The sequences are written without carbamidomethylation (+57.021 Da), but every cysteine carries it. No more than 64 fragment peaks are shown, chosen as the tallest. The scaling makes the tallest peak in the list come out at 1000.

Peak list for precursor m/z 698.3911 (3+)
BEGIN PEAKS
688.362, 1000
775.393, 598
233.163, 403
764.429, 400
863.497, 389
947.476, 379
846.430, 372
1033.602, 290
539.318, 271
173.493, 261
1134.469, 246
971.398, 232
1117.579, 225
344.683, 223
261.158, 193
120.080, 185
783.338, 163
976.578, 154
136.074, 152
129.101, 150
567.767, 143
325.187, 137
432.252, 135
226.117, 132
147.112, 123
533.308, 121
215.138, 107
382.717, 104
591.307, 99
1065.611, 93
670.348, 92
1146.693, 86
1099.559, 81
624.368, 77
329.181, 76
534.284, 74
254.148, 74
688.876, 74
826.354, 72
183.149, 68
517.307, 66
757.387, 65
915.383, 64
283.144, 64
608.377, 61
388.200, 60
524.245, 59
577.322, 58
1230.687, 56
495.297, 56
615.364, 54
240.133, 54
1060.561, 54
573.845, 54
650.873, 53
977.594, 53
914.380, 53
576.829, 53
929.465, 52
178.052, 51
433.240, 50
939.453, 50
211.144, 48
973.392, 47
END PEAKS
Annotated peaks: 147.112 [y1], 433.240 [y5], 534.284 [y6], 591.307 [y7], 688.362 [y8], 344.683 [y8++], 775.393 [y9], 388.200 [y9++], 846.430 [y10], 947.476 [y11], 1060.561 [y12], 1117.579 [y13], 329.181 [b3], 539.318 [b5], 764.429 [b7], 382.717 [b7++], 863.497 [b8], 432.252 [b8++], 976.578 [b9], 1033.602 [b10], 517.307 [b10++], 1146.693 [b11], 573.845 [b11++], 624.368 [b12++], 129.101 [y1-H2O], 670.348 [y8-H2O], 757.387 [y9-H2O], 929.465 [y11-H2O], 261.158 [b5-H2O++], 615.364 [b12-H2O++], 183.149 [int PL-CO], 211.144 [int PL], 215.138 [int LT], 226.117 [int PQ], 325.187 [int PQV], 608.377 [int PQVLGL]
Call: KAEPLPQVLGLTASPGTGGATK
Estimated probability: 0.99
Chemical formula: C92H157N25O30 | Monoisotopic mass: 2092.1528 Da | Error: -0.6 ppm | Matched intensity: 68% | Backbone bonds with an ion: 14 of 21 | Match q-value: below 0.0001 | Protein match: ATP-dependent RNA helicase DHX58 (Dhx58, Q99J87) | Taxon: Mus musculus | Observed mass: 2092.151 Da | Order not shown by the fragments: K1-E3, P4-L5, P6-Q7, G18-T21

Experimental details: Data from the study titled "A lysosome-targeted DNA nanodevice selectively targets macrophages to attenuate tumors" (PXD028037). The analysed material came from Mus musculus. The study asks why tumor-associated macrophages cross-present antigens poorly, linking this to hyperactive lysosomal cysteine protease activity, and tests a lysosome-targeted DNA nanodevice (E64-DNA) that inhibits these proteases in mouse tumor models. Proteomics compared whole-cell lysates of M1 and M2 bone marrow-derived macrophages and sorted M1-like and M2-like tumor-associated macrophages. The protein sample was treated with trypsin for digestion. Instrument = Orbitrap Fusion Lumos; fragmentation = HCD.